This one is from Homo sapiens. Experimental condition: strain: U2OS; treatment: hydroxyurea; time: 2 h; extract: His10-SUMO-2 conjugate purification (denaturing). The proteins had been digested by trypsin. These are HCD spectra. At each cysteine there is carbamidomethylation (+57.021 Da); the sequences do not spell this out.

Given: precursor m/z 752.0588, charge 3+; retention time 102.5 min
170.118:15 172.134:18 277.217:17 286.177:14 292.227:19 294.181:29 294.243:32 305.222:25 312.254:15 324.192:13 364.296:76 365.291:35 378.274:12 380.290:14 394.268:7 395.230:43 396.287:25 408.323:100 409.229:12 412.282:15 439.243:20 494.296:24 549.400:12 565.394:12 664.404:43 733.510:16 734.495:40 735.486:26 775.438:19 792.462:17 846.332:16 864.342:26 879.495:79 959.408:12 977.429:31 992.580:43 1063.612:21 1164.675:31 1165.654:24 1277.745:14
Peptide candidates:
1. SSGDSEMVALLTALSQGLVTFK - 99%
Modifications: none; Elemental formula: C98H164N24O34S; Calculated mass: 2253.1562 Da; Mass error: -0.7 ppm; Intensity explained: 45%; From protein: Zinc finger protein 202 (ZNF202, O95125); Taxon: Homo sapiens; Measured neutral mass: 2253.155 Da; Order taken from the database: S1-A9, G17-L18, F21-K22
Interpreted peaks:
m/z 286.177: int. LTA
m/z 294.181: y2+
m/z 324.192: y6-NH3++
m/z 395.230: y3+
m/z 494.296: y4+
m/z 664.404: y6+
m/z 775.438: y7-NH3+
m/z 792.462: y7+
m/z 846.332: b9-H2O+
m/z 864.342: b9+
m/z 879.495: y8+
m/z 959.408: b10-H2O+
m/z 977.429: b10+
m/z 992.580: y9+
m/z 1063.612: y10+
m/z 1164.675: y11+
m/z 1277.745: y12+